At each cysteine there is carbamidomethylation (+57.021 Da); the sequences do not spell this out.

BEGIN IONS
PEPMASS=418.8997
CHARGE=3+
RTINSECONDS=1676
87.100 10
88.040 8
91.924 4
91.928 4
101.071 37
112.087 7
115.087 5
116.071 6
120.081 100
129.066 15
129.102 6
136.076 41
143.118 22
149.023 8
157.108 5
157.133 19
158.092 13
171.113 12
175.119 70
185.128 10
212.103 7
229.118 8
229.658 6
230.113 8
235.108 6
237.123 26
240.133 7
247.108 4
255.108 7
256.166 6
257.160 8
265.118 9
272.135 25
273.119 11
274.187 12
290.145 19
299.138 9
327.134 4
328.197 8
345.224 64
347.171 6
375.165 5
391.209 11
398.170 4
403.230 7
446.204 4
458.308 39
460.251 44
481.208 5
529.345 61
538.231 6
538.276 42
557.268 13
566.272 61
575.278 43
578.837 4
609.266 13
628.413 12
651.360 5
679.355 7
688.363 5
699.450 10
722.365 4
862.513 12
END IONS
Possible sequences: {"GATYYAVALAVR": "99%"}
Modified residues: none
Elemental formula: C58H91N15O16
Theoretical neutral mass: 1253.6768 Da
Mass error: +0.4 ppm
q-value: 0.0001
Measured neutral mass: 1253.677 Da
Peak assignments: {"175.119": "y1", "274.187": "y2", "345.224": "y3", "458.308": "y4", "229.658": "y4++", "529.345": "y5", "628.413": "y6", "699.450": "y7", "862.513": "y8", "129.066": "b2", "230.113": "b3", "157.108": "y1-H2O", "158.092": "y1-NH3", "257.160": "y2-NH3", "328.197": "y3-NH3", "212.103": "b3-H2O", "375.165": "b4-H2O", "538.231": "b5-H2O", "609.266": "b6-H2O", "101.071": "a2", "143.118": "int. AV-CO", "157.133": "int. AL-CO", "171.113": "int. AV", "185.128": "int. AL", "235.108": "int. YA", "237.123": "int. TY-CO", "247.108": "int. TY-H2O", "256.166": "int. ALA", "265.118": "int. TY", "299.138": "int. YY-CO", "327.134": "int. YY", "398.170": "int. YYA", "112.087": "imm R-NH3", "136.076": "imm Y"}
Probable second peptide in the scan: RDFFLDGLDR (3+, m/z 418.55): b2 272.135, y2 290.145, y3 403.230, y4 460.251, b4 566.272, y5 575.278, b5 679.355, y6 688.363

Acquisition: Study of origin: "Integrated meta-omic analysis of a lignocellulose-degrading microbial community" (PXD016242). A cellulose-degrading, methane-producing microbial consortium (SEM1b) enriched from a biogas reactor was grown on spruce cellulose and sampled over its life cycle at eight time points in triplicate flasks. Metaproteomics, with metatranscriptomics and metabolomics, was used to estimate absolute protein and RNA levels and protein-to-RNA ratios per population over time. Conditions of this sample: organism: SEM1b microbial consortium (Ruminiclostridium thermocellum, Coprothermobacter proteolyticus, Methanothermobacter thermautotrophicus and others); material: cells from culture; medium: spruce cellulose medium; time: 13 h. Digest: trypsin. Instrument: Q Exactive, HCD.